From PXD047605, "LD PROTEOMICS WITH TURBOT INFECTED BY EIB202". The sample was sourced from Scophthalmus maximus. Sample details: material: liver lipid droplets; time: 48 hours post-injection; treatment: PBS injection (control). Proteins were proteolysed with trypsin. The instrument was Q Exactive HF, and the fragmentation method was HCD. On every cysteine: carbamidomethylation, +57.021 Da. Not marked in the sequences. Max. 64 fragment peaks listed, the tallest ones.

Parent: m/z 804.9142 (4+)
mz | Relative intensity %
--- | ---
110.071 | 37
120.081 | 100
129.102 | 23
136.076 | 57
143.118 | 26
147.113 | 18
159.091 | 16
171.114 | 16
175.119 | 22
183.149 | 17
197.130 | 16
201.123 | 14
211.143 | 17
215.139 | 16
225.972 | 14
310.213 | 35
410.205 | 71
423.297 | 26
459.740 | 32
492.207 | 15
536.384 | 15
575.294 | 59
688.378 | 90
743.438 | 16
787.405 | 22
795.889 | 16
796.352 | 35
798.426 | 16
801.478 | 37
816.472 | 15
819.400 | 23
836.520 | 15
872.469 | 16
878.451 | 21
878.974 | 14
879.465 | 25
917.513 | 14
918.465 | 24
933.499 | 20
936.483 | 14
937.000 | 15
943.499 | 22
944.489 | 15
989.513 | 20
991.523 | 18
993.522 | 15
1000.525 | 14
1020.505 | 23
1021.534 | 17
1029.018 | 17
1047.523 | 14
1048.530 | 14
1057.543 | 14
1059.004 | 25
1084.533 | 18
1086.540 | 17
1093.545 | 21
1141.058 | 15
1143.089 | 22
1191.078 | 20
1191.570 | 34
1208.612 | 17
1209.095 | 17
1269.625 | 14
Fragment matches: {"imm F": 120.08, "y6": 688.38, "y5": 575.29, "imm Y": 136.08, "imm H": 110.07, "b3": 310.21, "y21 2+ iso1": 1191.57, "internal IG-CO": 143.12, "b4": 423.30, "y19 2+": 1059.00, "y1-H2O": 129.10, "b22 2+": 1143.09, "y9": 989.51, "y21 2+": 1191.08, "y1": 147.11, "b2": 211.14, "y10-H2O": 1086.54, "a2": 183.15, "b19 2+": 1021.53, "b23 2+": 1208.61, "internal PV": 197.13, "internal IG": 171.11, "b9": 836.52, "b5": 536.38, "y17 2+": 944.49, "b17 2+": 936.48, "b20-NH3 2+": 1048.53, "internal VT": 201.12}
Best hit: IPVLIGSGVTYDNIEHYLGAN[+0.9840]GMIIGSHFK 0.65; else IPVLIGSGVTYDN[+0.9840]IEHYLGANGMIIGSHFK 0.10
Precursor neutral mass: 3215.628 Da